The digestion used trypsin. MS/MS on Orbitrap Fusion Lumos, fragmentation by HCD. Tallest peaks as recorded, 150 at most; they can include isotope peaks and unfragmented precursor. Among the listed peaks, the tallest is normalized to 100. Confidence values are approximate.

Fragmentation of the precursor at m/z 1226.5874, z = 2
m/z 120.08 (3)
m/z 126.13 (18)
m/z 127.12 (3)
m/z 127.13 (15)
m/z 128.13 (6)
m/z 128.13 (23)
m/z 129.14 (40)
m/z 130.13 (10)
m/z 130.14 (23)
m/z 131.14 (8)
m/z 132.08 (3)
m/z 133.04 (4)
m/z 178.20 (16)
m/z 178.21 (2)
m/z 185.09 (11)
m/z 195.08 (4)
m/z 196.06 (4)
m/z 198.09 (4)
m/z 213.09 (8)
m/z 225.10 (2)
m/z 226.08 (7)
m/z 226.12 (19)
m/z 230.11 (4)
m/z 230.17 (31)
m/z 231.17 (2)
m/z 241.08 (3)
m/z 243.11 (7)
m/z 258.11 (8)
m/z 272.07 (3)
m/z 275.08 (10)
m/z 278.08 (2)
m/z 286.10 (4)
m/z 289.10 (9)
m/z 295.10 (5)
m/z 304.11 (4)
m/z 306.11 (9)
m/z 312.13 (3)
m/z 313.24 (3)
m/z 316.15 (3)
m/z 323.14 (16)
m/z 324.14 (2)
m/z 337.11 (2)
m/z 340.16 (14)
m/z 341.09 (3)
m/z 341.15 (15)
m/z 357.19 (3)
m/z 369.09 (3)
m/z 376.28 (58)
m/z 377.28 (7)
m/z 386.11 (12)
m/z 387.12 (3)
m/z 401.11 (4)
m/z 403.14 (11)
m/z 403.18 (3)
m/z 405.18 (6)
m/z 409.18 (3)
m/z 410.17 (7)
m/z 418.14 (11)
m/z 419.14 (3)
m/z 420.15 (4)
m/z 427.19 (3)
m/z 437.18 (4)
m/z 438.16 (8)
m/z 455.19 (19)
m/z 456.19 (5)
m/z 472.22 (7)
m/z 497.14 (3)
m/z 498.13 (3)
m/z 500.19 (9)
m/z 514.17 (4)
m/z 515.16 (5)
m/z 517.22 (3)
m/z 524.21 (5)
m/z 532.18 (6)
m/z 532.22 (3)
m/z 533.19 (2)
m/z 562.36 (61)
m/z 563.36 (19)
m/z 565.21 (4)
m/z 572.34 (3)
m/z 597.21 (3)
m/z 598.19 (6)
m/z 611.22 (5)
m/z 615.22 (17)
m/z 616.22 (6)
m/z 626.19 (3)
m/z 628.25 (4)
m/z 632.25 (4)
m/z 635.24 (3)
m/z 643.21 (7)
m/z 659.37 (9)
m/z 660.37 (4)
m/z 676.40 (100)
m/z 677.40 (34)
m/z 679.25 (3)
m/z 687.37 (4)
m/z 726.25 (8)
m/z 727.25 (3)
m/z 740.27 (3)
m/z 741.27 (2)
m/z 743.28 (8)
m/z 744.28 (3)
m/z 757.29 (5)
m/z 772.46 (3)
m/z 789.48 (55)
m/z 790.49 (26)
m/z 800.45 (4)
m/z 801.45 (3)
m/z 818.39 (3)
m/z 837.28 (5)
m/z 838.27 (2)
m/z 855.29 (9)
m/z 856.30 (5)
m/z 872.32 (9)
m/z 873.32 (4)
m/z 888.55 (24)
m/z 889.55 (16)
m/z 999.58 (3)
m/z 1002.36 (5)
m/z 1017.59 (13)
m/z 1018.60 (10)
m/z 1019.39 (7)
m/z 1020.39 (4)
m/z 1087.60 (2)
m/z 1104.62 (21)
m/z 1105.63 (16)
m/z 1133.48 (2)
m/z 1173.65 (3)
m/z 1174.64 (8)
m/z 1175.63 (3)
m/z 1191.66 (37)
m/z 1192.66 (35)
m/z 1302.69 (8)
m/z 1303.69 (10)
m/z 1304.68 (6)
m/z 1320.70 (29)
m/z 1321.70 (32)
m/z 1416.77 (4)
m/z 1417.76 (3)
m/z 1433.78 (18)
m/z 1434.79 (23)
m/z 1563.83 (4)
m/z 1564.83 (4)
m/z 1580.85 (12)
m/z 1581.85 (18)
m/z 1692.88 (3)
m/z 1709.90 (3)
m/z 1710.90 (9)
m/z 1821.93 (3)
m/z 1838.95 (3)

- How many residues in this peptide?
  Length: 18 residues.

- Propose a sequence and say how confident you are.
  1. DPQNC[Carbamidomethyl]QEFLESSEVINWK[TMT6plex] 99%

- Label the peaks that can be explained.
  676.40 -> y3; 562.36 -> y2; 376.28 -> y1; 789.48 -> y4; 129.14 -> reporter; 1191.66 -> y8; 1192.66 -> y8 iso1; 677.40 -> y3 iso1; 1321.70 -> y9 iso1; 230.17 -> cleaved tag; 1320.70 -> y9; 790.49 -> y4 iso1; 888.55 -> y5; 130.14 -> reporter; 1434.79 -> y10 iso1; 128.13 -> reporter; 1104.62 -> y7; 226.12 -> internal PQ; 455.19 -> b4; 563.36 -> y2 iso1; 126.13 -> reporter; 1581.85 -> y11 iso1; 1433.78 -> y10; 615.22 -> b5; 1105.63 -> y7 iso1; 323.14 -> b3-H2O; 889.55 -> y5 iso1; 341.15 -> b3; 127.13 -> reporter; 340.16 -> internal PQN; 1017.59 -> y6; 1580.85 -> y11; 418.14 -> internal C[Carbamidomethyl]QE; 403.14 -> internal QNC[Carbamidomethyl]; 185.09 -> a2; 275.08 -> internal NC[Carbamidomethyl]; 1018.60 -> y6 iso1; 1303.69 -> y9-H2O iso1; 130.13 -> reporter; 500.19 -> internal PQNC[Carbamidomethyl]; 289.10 -> internal C[Carbamidomethyl]Q; 659.37 -> y3-NH3; 872.32 -> b7; 855.29 -> b7-NH3; 726.25 -> b6-NH3; 258.11 -> internal QE; 131.14 -> reporter; 438.16 -> b4-NH3; 1302.69 -> y9-H2O; 743.28 -> b6; 1174.64 -> y8-NH3; 213.09 -> b2; 243.11 -> internal QN; 377.28 -> y1 iso1; 1019.39 -> b8; 598.19 -> b5-NH3; 532.18 -> internal NC[Carbamidomethyl]QE; 128.13 -> reporter; 405.18 -> internal QEF; 616.22 -> b5 iso1; 856.30 -> b7-NH3 iso1; 757.29 -> internal PQNC[Carbamidomethyl]QE; 1002.36 -> b8-NH3; 456.19 -> b4 iso1; 628.25 -> internal PQNC[Carbamidomethyl]Q; 195.08 -> b2-H2O; 437.18 -> b4-H2O; 1563.83 -> y11-NH3; 230.11 -> internal QE-CO; 873.32 -> b7 iso1; 304.11 -> internal ESS; 1564.83 -> y11-NH3 iso1; 133.04 -> immonium C(cam); 565.21 -> internal C[Carbamidomethyl]QEF; 286.10 -> internal ESS-H2O; 660.37 -> y3-NH3 iso1; 1020.39 -> b8 iso1; 403.18 -> internal SSEV; 1173.65 -> y8-H2O; 316.15 -> internal SEV; 1175.63 -> y8-NH3 iso1; 1692.88 -> y12-NH3; 999.58 -> y6-H2O; 427.19 -> a4; 744.28 -> b6 iso1; 1709.90 -> y12; 127.12 -> reporter; 727.25 -> b6-NH3 iso1; 597.21 -> b5-H2O; 772.46 -> y4-NH3; 120.08 -> immonium F; 419.14 -> internal C[Carbamidomethyl]QE iso1; 231.17 -> cleaved tag iso1; 1087.60 -> y7-NH3; 533.19 -> internal NC[Carbamidomethyl]QE iso1; 324.14 -> b3-H2O iso1

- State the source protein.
  Glycine N-acyltransferase (Glyat, Q91XE0), residues 82 to 99.

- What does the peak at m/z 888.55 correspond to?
  The ion at m/z 888.55 is y5, corresponding to the last 5 residues (VINWK), charge 1+.

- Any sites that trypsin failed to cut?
  No site was missed.

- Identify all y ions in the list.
  y1, y2, y3, y4, y5, y6, y7, y8, y9, y10, y11 and y12.